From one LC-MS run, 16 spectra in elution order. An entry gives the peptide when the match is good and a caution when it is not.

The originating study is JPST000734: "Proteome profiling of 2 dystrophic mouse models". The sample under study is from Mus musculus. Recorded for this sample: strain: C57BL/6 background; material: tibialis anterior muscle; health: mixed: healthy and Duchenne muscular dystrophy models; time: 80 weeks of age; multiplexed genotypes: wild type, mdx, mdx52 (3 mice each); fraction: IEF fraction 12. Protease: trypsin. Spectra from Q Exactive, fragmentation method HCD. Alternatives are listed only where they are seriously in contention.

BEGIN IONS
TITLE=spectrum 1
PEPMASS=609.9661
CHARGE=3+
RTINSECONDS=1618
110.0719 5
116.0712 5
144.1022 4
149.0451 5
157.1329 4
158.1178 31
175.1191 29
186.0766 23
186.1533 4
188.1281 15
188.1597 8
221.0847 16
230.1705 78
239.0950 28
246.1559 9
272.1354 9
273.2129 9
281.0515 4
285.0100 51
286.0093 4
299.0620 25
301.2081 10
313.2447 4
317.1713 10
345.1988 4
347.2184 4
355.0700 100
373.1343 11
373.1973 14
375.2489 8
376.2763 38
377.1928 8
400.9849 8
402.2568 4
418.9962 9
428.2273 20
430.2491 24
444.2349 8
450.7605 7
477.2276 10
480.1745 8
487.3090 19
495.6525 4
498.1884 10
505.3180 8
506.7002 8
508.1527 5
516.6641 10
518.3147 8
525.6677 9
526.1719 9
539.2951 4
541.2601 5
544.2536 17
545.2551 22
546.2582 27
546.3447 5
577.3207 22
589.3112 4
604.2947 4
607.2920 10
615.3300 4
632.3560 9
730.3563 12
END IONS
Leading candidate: [+229.1629]-AEANDQDAIQEK[+229.1629] and a calcium ion in place of two protons (+37.947 Da), position not fixed by the fragments, 90%
Measured neutral mass: 1826.876 Da
Identified fragments: [(230.17, "whole tag"), (376.28, "y1"), (430.25, "b2"), (428.23, "y5^2"), (730.36, "b5"), (301.21, "b1"), (477.23, "y6-17^2"), (273.21, "a1"), (272.14, "y2^2"), (541.26, "y7-17^2"), (402.26, "a2"), (615.33, "b4"), (604.29, "prec-17^3")]

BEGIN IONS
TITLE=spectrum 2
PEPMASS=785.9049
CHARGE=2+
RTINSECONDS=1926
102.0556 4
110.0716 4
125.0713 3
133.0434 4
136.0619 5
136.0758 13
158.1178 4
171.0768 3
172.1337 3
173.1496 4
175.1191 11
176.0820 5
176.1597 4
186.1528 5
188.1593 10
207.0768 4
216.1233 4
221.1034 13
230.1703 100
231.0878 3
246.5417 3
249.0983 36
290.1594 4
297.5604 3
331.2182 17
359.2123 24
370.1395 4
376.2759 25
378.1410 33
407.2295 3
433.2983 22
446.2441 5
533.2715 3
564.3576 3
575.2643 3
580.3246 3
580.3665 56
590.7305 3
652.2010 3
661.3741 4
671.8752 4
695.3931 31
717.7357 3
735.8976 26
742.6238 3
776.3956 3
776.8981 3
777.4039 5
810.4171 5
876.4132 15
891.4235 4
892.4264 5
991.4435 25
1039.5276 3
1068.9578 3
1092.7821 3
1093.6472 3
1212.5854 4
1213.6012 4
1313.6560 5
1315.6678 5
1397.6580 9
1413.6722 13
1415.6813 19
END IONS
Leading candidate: [+229.1629]-ESSK[+100.0160]DDFGK[+229.1629], 90%
Mods: a TMT 6/10/11-plex tag on the N-terminus, succinylation on K4 and a TMT 6/10/11-plex tag on K9 | Calculated monoisotopic mass: 1569.7928 Da | Measured neutral mass: 1569.795 Da
Identified fragments: [(230.17, "whole tag"), (580.37, "y3"), (695.39, "y4"), (991.44, "b6"), (376.28, "y1"), (359.21, "b1"), (433.30, "y2"), (331.22, "a1"), (876.41, "b5"), (810.42, "y5"), (777.40, "prec-18^2 M+1"), (446.24, "b2"), (1212.59, "y8"), (102.06, "imm. E"), (776.90, "prec-18^2"), (533.27, "b3")]

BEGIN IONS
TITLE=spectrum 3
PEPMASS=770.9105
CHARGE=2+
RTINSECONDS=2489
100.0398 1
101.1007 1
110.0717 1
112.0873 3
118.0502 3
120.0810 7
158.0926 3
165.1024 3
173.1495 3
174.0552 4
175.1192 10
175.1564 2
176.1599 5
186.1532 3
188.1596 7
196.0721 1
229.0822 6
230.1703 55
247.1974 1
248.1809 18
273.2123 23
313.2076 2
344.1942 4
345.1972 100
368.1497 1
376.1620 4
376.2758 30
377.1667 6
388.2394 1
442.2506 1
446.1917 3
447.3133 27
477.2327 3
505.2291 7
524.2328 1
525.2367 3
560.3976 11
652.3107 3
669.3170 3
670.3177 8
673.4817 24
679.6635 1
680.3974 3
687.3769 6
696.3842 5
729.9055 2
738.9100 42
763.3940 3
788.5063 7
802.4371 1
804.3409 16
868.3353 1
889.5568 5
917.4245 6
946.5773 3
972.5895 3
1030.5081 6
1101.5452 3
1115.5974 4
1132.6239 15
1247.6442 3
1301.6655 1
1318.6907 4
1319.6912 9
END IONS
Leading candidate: [+229.1629]-N[+0.9840]C[+57.0215]M[+15.9949]TDLLAK[+229.1629], 99%
Mods: a TMT 6/10/11-plex tag on the N-terminus, deamidation on N1, carbamidomethylation on C2, oxidation on M3 and a TMT 6/10/11-plex tag on K9 | Calculated monoisotopic mass: 1539.8042 Da | Measured neutral mass: 1539.806 Da
Identified fragments: [(345.20, "b1"), (230.17, "whole tag"), (738.91, "prec-64^2"), (376.28, "y1"), (447.31, "y2"), (673.48, "y4"), (804.34, "b5-64"), (1132.62, "y8-64"), (560.40, "y3"), (788.51, "y5"), (505.23, "b2"), (917.42, "b6-64"), (1030.51, "b7-64"), (889.56, "y6"), (477.23, "a2"), (1101.55, "b8-64"), (972.59, "y7-64"), (868.34, "b5")]

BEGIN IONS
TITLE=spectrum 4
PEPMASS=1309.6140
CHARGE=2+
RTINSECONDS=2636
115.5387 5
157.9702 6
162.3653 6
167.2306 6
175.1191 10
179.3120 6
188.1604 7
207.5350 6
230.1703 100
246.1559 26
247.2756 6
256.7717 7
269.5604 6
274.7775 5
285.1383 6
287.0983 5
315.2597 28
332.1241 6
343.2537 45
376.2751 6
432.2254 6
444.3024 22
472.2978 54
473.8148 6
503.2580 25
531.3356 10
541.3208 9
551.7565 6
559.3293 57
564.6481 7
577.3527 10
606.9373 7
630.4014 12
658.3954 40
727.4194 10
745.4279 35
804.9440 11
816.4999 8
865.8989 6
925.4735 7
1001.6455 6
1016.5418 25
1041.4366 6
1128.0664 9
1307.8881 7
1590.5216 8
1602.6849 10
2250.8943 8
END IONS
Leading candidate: [+229.1629]-LESVSVGDAGTYSC[+57.0215]TAASEAGEAR picked at isotope +1, 90%
Mods: a TMT 6/10/11-plex tag on the N-terminus and carbamidomethylation on C14 | Calculated monoisotopic mass: 2616.2176 Da | Measured neutral mass: 2617.213 Da (M+1 peak)
Identified fragments: [(230.17, "whole tag"), (559.33, "b3"), (472.30, "b2"), (343.25, "b1"), (658.40, "b4"), (745.43, "b5"), (315.26, "a1"), (246.16, "y2"), (1016.54, "b8"), (503.26, "y5"), (444.30, "a2"), (630.40, "a4"), (175.12, "y1"), (531.34, "a3"), (727.42, "b5-18"), (541.32, "b3-18"), (432.23, "y4")]

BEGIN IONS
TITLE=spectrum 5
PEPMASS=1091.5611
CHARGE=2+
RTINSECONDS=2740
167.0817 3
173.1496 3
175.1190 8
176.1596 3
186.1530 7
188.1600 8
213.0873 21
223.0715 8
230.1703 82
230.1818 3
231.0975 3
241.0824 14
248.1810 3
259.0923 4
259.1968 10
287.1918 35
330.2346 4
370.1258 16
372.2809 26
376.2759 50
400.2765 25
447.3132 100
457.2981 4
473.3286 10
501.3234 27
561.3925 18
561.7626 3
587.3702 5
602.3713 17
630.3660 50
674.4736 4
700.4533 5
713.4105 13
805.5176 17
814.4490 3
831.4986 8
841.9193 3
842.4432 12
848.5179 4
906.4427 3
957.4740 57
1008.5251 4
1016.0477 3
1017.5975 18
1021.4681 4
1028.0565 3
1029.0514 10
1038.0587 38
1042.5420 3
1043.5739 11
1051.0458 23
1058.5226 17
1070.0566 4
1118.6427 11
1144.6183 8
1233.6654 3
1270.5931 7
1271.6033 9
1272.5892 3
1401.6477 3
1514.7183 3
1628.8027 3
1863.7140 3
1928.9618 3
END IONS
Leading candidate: [+229.1629]-GLTEM[+15.9949]EDTPDMLRAK[+229.1629] picked at isotope +1, 90%
Mods: a TMT 6/10/11-plex tag on the N-terminus, oxidation on M5 and a TMT 6/10/11-plex tag on K15 | Calculated monoisotopic mass: 2180.1223 Da | Measured neutral mass: 2181.108 Da (M+1 peak)
Identified fragments: [(447.31, "y2"), (230.17, "whole tag"), (957.47, "b7-64"), (376.28, "y1"), (630.37, "b4"), (287.19, "b1"), (501.32, "b3"), (372.28, "a2"), (400.28, "b2"), (602.37, "a4"), (1058.52, "b8-64"), (842.44, "b6-64"), (259.20, "a1"), (473.33, "a3"), (1271.60, "b10-64 M+1"), (1270.59, "b10-64"), (1021.47, "b7"), (906.44, "b6"), (1401.65, "b11-64"), (1514.72, "b12-64")]

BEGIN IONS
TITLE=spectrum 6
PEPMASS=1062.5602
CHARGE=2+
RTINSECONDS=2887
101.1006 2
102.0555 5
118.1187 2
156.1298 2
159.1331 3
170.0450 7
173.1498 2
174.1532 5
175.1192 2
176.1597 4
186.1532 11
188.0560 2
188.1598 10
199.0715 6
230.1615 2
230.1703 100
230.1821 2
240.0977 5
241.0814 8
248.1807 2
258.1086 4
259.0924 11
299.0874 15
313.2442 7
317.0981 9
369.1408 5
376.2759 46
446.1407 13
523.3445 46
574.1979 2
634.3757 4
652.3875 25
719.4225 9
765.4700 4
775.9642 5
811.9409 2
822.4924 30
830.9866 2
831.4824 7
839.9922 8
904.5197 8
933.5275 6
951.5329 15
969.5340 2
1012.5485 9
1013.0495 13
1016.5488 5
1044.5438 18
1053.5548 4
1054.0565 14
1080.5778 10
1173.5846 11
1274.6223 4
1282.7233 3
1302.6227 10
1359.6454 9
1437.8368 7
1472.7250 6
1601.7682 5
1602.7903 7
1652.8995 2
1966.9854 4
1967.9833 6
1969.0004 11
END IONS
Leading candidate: [+229.1629]-SEEQLK[+100.0160]EEGIEFK[+229.1629], 90%
Mods: a TMT 6/10/11-plex tag on the N-terminus, succinylation on K6 and a TMT 6/10/11-plex tag on K13 | Calculated monoisotopic mass: 2123.1040 Da | Measured neutral mass: 2123.106 Da
Identified fragments: [(230.17, "whole tag"), (376.28, "y1"), (523.34, "y2"), (822.49, "y5"), (652.39, "y3"), (1044.54, "b6"), (951.53, "y6"), (259.09, "int. EE"), (1173.58, "b7"), (1080.58, "y7"), (1302.62, "b8"), (1359.65, "b9"), (241.08, "int. EE-18"), (933.53, "y6-18"), (1472.73, "b10"), (1601.77, "b11"), (102.06, "imm. E"), (1016.55, "a6"), (240.10, "int. EQ-18"), (634.38, "y3-18"), (1053.55, "prec-18^2"), (765.47, "y4"), (258.11, "int. EQ")]

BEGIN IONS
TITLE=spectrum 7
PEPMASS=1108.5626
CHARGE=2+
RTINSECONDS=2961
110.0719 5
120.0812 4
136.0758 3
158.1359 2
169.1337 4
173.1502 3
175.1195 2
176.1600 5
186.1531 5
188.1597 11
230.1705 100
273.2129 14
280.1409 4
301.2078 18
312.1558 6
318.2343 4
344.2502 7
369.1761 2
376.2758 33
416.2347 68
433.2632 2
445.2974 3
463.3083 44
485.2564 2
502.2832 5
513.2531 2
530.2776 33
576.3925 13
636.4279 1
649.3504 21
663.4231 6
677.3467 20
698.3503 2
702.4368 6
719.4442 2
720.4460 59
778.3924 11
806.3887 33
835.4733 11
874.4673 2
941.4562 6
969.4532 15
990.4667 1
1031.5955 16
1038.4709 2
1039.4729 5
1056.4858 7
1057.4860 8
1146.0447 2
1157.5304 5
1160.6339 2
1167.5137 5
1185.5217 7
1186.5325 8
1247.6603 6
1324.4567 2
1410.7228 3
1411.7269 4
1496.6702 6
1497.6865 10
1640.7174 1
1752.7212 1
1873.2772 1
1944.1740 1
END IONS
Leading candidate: unknown
Measured neutral mass: 2215.111 Da

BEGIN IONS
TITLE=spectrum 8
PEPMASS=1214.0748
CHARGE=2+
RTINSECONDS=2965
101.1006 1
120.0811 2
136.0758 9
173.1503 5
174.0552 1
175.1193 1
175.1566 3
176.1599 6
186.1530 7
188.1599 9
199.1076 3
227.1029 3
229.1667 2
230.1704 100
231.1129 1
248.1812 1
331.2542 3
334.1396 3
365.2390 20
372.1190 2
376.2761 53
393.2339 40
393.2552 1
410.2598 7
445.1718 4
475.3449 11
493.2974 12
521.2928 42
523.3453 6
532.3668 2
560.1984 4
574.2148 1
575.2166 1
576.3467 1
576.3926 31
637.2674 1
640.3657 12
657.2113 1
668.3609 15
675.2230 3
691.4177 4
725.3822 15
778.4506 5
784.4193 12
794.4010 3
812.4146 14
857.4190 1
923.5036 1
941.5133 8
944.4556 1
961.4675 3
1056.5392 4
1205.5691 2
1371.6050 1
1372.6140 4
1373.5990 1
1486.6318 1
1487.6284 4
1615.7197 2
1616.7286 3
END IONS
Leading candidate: [+229.1629]-YQFGSPEW[+31.9898]DDYSDTVK[+229.1629], 85%; alternatively none of these, 15%
Mods: a TMT 6/10/11-plex tag on the N-terminus, dioxidation on W8 and a TMT 6/10/11-plex tag on K16 | Calculated monoisotopic mass: 2426.1320 Da | Measured neutral mass: 2426.135 Da
Identified fragments: [(230.17, "whole tag"), (376.28, "y1"), (521.29, "b2"), (393.23, "b1"), (576.39, "y3"), (365.24, "a1"), (725.38, "b4"), (668.36, "b3"), (812.41, "b5"), (784.42, "a5"), (640.37, "a3"), (493.30, "a2"), (475.34, "y2"), (136.08, "imm. Y"), (941.51, "y6"), (778.45, "y5"), (1372.61, "y9-17"), (1056.54, "y7"), (560.20, "int. PEW[+31.9898]D"), (445.17, "int. PEW[+31.9898]"), (691.42, "y4"), (227.10, "int. PE"), (794.40, "b5-18"), (199.11, "int. PE-28"), (1616.73, "y11 M+1"), (675.22, "int. PEW[+31.9898]DD"), (120.08, "imm. F"), (1615.72, "y11"), (1205.57, "prec-17^2"), (1486.63, "b10"), (1371.61, "b9"), (923.50, "y6-18")]

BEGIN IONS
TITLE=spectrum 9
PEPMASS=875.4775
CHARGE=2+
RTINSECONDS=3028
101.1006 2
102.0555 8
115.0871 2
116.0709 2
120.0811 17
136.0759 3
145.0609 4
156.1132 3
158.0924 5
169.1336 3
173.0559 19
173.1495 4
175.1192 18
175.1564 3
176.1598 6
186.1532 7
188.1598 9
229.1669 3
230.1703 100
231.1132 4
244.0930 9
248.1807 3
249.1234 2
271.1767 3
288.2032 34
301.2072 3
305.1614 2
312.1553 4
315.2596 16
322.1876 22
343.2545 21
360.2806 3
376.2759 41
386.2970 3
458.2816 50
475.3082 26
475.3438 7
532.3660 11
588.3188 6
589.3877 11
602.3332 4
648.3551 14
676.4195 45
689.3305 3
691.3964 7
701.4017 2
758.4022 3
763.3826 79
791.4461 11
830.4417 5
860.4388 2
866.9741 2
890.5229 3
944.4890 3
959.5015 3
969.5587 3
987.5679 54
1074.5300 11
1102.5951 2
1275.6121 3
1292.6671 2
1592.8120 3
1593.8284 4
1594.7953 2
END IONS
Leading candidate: [+229.1629]-LDW[+3.9949]DPVDSGGVK[+229.1629], 90%
Mods: a TMT 6/10/11-plex tag on the N-terminus, oxidation to kynurenine on W3 and a TMT 6/10/11-plex tag on K12 | Calculated monoisotopic mass: 1748.9351 Da | Measured neutral mass: 1748.940 Da
Identified fragments: [(230.17, "whole tag"), (763.38, "b4"), (987.57, "y8"), (458.28, "b2"), (676.42, "y5"), (376.28, "y1"), (343.25, "b1"), (315.26, "a1"), (648.36, "b3"), (589.39, "y4"), (532.37, "y3"), (791.45, "y6"), (1074.53, "b7"), (475.34, "y2"), (145.06, "int. SG"), (312.16, "int. DPV"), (890.52, "y7"), (1275.61, "b10"), (959.50, "b6"), (969.56, "y8-18"), (860.44, "b5"), (1102.60, "y9"), (1292.67, "y10")]

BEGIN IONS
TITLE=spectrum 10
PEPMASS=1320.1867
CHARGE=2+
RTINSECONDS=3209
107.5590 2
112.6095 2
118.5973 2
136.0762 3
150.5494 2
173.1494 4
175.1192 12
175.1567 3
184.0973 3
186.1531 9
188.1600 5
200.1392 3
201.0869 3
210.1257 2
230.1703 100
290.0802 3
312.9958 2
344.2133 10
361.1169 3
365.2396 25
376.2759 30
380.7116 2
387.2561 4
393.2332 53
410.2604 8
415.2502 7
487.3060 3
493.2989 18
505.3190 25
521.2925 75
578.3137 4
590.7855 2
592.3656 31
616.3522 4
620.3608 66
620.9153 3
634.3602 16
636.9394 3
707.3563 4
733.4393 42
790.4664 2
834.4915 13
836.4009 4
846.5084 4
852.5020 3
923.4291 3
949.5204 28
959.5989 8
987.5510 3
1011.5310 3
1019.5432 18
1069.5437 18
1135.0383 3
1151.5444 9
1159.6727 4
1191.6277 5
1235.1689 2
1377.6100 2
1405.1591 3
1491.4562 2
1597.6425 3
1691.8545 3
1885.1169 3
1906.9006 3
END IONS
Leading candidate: [+229.1629]-YQVITN[+0.9840]GGQC[+57.0215]EAELIVEEK[+229.1629], 98%
Mods: a TMT 6/10/11-plex tag on the N-terminus, deamidation on N6, carbamidomethylation on C10 and a TMT 6/10/11-plex tag on K19 | Calculated monoisotopic mass: 2638.3566 Da | Measured neutral mass: 2638.359 Da
Identified fragments: [(230.17, "whole tag"), (521.29, "b2"), (620.36, "b3"), (393.23, "b1"), (733.44, "b4"), (592.37, "a3"), (376.28, "y1"), (949.52, "b6"), (505.32, "y2"), (365.24, "a1"), (493.30, "a2"), (634.36, "y3"), (834.49, "b5"), (959.60, "y6"), (1191.63, "b9"), (616.35, "y3-18"), (1159.67, "y8"), (846.51, "y5"), (361.12, "int. C[+57.0215]EA"), (487.31, "y2-18"), (136.08, "imm. Y"), (290.08, "int. C[+57.0215]E"), (201.09, "int. EA")]

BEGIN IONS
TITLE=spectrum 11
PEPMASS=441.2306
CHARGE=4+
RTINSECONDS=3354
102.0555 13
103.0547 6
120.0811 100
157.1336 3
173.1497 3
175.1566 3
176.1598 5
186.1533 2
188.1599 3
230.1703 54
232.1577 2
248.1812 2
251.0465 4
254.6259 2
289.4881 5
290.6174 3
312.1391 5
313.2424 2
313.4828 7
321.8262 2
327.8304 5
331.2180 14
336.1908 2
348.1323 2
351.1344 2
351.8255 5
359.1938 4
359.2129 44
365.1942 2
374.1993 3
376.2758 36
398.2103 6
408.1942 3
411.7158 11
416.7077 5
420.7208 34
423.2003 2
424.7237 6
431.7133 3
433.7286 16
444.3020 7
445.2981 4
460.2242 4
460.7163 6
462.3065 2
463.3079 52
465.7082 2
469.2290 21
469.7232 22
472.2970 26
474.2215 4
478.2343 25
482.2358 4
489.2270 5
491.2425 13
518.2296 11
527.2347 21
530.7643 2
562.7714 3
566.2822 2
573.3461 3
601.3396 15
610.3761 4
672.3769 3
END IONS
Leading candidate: not identified
Measured neutral mass: 1760.893 Da

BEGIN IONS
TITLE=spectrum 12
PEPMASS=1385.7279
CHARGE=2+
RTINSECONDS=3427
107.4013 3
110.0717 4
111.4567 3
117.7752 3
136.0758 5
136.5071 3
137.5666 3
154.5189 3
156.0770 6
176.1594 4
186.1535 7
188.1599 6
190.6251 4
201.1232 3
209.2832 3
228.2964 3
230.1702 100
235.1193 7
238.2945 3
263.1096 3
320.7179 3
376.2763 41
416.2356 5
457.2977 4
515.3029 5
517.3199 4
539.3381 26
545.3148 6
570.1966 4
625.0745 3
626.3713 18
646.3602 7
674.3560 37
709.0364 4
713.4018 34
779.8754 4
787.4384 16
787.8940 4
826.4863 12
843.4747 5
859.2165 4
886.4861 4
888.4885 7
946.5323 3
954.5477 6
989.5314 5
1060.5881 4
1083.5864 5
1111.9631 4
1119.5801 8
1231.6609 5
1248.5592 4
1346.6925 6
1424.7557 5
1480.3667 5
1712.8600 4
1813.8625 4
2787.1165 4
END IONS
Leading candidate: [+229.1629]-SK[+100.0160]ELTTEIDNNIEQISSYK[+229.1629], 90%
Mods: a TMT 6/10/11-plex tag on the N-terminus, succinylation on K2 and a TMT 6/10/11-plex tag on K19 | Calculated monoisotopic mass: 2769.4326 Da | Measured neutral mass: 2769.441 Da
Identified fragments: [(230.17, "whole tag"), (376.28, "y1"), (674.36, "b3"), (713.40, "y4"), (539.34, "y2"), (626.37, "y3"), (787.44, "b4"), (826.49, "y5"), (888.49, "b5"), (646.36, "a3"), (1346.69, "b9"), (545.31, "b2"), (954.55, "y6"), (989.53, "b6"), (1083.59, "y7"), (1424.76, "y10"), (1231.66, "b8"), (136.08, "imm. Y"), (787.89, "b11^2"), (517.32, "a2"), (201.12, "int. IS")]

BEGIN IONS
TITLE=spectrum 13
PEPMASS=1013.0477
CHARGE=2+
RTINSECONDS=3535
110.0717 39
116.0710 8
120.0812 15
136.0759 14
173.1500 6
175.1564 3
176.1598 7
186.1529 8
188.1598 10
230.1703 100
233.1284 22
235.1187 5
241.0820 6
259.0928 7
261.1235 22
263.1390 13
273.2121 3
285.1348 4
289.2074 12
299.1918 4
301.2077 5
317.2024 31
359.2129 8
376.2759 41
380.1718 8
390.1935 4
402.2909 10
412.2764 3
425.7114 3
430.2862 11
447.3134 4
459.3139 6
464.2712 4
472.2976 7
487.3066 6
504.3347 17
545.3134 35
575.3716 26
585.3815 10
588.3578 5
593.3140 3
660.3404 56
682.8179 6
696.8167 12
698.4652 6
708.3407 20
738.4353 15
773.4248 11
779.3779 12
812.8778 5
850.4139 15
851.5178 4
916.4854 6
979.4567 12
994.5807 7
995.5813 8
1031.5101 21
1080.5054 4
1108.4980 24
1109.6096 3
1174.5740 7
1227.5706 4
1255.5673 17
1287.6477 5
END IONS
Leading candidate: [+229.1629]-SIDDLE[+14.0157]DE[+14.0157]LYAQK[+229.1629], 90%
Mods: a TMT 6/10/11-plex tag on the N-terminus, methylation on E6, methylation on E8 and a TMT 6/10/11-plex tag on K13 | Calculated monoisotopic mass: 2024.0719 Da | Measured neutral mass: 2024.081 Da
Identified fragments: [(230.17, "whole tag"), (660.34, "b4"), (376.28, "y1"), (545.31, "b3"), (317.20, "b1"), (575.37, "y3"), (1031.51, "b7"), (504.33, "y2"), (738.44, "y4"), (136.08, "imm. Y"), (289.21, "a1"), (773.42, "b5"), (430.29, "b2"), (402.29, "a2"), (995.58, "y6 M+1"), (259.09, "int. E[+14.0157]D"), (1174.57, "b8"), (994.58, "y6"), (916.49, "b6"), (487.31, "y2-17"), (241.08, "int. E[+14.0157]D-18"), (1287.65, "b9"), (851.52, "y5"), (412.28, "b2-18"), (1109.61, "y7")]

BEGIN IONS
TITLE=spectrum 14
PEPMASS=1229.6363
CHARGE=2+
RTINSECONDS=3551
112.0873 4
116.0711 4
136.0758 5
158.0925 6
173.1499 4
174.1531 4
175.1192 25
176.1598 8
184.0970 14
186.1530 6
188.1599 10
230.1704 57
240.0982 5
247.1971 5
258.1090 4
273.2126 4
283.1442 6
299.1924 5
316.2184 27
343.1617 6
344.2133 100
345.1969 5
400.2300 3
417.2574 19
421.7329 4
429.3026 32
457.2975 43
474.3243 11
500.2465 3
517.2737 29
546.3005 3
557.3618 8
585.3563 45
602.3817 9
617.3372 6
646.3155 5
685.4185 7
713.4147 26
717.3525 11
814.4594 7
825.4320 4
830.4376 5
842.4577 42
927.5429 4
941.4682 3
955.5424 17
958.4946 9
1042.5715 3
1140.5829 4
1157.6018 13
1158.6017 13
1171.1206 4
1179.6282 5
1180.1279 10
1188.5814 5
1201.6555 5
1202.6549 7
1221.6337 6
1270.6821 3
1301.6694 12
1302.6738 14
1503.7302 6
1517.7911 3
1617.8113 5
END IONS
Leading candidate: [+229.1629]-NLQQEISDLTEQIAEGGK[+100.0160]R, 85%; alternatively none of these, 15%
Mods: a TMT 6/10/11-plex tag on the N-terminus and succinylation on K18 | Calculated monoisotopic mass: 2457.2550 Da | Measured neutral mass: 2457.258 Da
Identified fragments: [(344.21, "b1"), (230.17, "whole tag"), (585.36, "b3"), (457.30, "b2"), (842.46, "b5"), (429.30, "a2"), (517.27, "y4"), (316.22, "a1"), (713.41, "b4"), (175.12, "y1"), (955.54, "b6"), (1302.67, "y11 M+1"), (1158.60, "b8 M+1"), (1157.60, "b8"), (1301.67, "y11"), (717.35, "y6"), (958.49, "y8"), (557.36, "a3"), (814.46, "a5"), (685.42, "a4"), (343.16, "int. GGK[+100.0160]"), (1503.73, "y13"), (158.09, "y1-17"), (1188.58, "y10"), (240.10, "int. QE-18"), (646.32, "y5"), (830.44, "y7"), (258.11, "int. QE"), (927.54, "a6"), (1140.58, "b8-17"), (825.43, "b5-17"), (112.09, "imm. R-17"), (1042.57, "b7"), (1270.68, "b9"), (500.25, "y4-17"), (941.47, "y8-17")]

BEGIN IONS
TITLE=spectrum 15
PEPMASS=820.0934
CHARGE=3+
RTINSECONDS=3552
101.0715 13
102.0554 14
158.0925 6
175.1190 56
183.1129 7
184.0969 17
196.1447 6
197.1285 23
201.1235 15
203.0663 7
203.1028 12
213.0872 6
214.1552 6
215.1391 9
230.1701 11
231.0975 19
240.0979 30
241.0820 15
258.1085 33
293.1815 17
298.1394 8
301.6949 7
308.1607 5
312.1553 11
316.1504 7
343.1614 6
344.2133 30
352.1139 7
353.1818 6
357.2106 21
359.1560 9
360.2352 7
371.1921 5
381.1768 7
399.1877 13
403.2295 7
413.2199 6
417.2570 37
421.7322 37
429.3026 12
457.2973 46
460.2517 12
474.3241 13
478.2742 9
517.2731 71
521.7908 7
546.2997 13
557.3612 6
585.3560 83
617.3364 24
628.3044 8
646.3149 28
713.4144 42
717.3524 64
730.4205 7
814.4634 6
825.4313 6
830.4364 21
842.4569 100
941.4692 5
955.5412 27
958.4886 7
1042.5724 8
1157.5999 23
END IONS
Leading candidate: [+229.1629]-NLQQEISDLTEQIAEGGK[+100.0160]R, 90%
Mods: a TMT 6/10/11-plex tag on the N-terminus and succinylation on K18 | Calculated monoisotopic mass: 2457.2550 Da | Measured neutral mass: 2457.258 Da
Identified fragments: [(842.46, "b5"), (585.36, "b3"), (517.27, "y4"), (717.35, "y6"), (175.12, "y1"), (457.30, "b2"), (713.41, "b4"), (258.11, "int. QE"), (344.21, "b1"), (240.10, "int. QE-18"), (646.31, "y5"), (955.54, "b6"), (1157.60, "b8"), (197.13, "int. LT-18"), (830.44, "y7"), (231.10, "int. TE"), (201.12, "int. IS"), (102.06, "imm. E"), (101.07, "imm. Q"), (460.25, "y3"), (203.10, "int. TE-28"), (429.30, "a2"), (230.17, "whole tag"), (359.16, "int. TEQ"), (215.14, "int. LT"), (628.30, "y5-18"), (298.14, "int. ISD-18"), (1042.57, "b7"), (316.15, "int. ISD"), (958.49, "y8"), (183.11, "int. IS-18"), (203.07, "int. SD"), (403.23, "y2"), (213.09, "int. TE-18"), (158.09, "y1-17"), (353.18, "int. QEI-18"), (814.46, "a5"), (825.43, "b5-17"), (343.16, "int. GGK[+100.0160]"), (557.36, "a3"), (941.47, "y8-17"), (371.19, "int. QEI")]

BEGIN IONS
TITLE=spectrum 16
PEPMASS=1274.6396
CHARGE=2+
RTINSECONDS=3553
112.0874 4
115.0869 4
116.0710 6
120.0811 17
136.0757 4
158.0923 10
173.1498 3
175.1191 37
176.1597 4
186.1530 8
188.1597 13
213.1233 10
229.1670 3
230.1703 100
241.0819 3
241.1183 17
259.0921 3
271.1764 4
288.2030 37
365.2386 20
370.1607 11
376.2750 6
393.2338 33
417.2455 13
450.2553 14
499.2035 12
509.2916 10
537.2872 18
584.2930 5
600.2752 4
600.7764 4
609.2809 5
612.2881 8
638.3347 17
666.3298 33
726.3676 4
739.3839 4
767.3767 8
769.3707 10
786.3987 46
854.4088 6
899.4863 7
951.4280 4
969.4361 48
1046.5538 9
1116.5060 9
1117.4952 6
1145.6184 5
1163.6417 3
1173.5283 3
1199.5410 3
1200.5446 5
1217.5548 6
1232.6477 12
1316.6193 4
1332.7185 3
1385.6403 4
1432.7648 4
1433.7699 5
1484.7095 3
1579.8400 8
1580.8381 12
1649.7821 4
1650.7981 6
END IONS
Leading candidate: [+229.1629]-YGSETSDFTVSVFIPE[+14.0157]EELR, 45%; alternatively [+229.1629]-YGSETSDFTVSVFIPEE[+14.0157]ELR, 45%; alternatively none of these, 10%
Measured neutral mass: 2547.265 Da
Identified fragments for the leading candidate: [(230.17, "whole tag"), (969.44, "b7"), (786.40, "y6"), (175.12, "y1"), (288.20, "y2"), (393.23, "b1"), (666.33, "b4"), (365.24, "a1"), (537.29, "b3"), (638.33, "a4"), (120.08, "imm. F"), (241.12, "int. PE[+14.0157]"), (450.26, "b2"), (417.25, "y3"), (499.20, "int. PE[+14.0157]EE"), (1580.84, "y13 M+1"), (1232.65, "y10"), (370.16, "int. PE[+14.0157]E"), (509.29, "a3"), (213.12, "int. PE[+14.0157]-28"), (769.37, "y6-17"), (158.09, "y1-17"), (1116.51, "b8"), (1046.55, "y8"), (1579.84, "y13"), (767.38, "b5"), (612.29, "int. PE[+14.0157]EEL"), (899.49, "y7"), (854.41, "b6"), (1217.55, "b9"), (1650.80, "b13 M+1"), (1433.77, "y12 M+1"), (1145.62, "y9"), (1200.54, "b9-18 M+1"), (1385.64, "b11-18"), (112.09, "imm. R-17"), (1432.76, "y12"), (951.43, "b7-18"), (1316.62, "b10"), (739.38, "a5"), (136.08, "imm. Y"), (271.18, "y2-17"), (1649.78, "b13"), (1199.54, "b9-18"), (259.09, "int. EE"), (1484.71, "b12-18"), (241.08, "int. EE-18")]